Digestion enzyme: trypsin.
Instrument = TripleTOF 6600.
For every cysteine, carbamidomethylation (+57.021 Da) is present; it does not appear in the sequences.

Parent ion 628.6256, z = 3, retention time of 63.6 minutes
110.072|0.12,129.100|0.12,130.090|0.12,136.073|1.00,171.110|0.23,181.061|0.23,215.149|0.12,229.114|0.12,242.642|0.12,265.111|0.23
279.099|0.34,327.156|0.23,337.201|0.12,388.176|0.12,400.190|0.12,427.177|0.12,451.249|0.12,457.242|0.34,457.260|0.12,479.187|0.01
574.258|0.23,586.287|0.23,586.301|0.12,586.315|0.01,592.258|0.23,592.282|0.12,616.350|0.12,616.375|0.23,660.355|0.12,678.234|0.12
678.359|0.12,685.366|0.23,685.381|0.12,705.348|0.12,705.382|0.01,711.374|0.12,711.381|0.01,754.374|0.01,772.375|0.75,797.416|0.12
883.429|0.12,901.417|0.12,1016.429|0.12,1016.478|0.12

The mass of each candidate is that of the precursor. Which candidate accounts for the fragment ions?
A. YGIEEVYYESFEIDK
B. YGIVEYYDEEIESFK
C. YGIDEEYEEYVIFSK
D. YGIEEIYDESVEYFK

D, peptide YGIEEIYDESVEYFK. Count of matched b and y ions: 1 for A, 0 for B, 0 for C and 8 for D.

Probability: 99%
Marked peaks: 129.100 is y1-18, 130.090 is y1-17, 136.073 is imm Y, 171.110 is GI internal, 229.114 is VE internal, 279.099 is YD internal, 457.242 is y3, 574.258 is b5-18, 586.287 is y4, 592.258 is b5, 685.366 is y5, 705.348 is b6, 754.374 is y6-18, 772.375 is y6, 883.429 is y7-18, 901.417 is y7, 1016.478 is y8